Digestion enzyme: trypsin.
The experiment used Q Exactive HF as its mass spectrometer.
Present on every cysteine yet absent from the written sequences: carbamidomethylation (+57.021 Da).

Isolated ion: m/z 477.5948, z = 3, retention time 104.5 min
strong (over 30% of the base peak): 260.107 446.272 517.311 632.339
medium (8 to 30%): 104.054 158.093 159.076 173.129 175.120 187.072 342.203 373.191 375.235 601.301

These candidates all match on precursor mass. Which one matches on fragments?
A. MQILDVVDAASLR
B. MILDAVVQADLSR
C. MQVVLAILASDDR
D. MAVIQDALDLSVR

A = MQILDVVDAASLR.

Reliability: 99%
Assignments:
104.05 → imm M
158.09 → y1-NH3
159.08 → internal AS
175.12 → y1
187.07 → internal DA
260.11 → b2
342.20 → internal ILD
373.19 → b3
375.24 → y3
446.27 → y4
517.31 → y5
601.30 → b5
632.34 → y6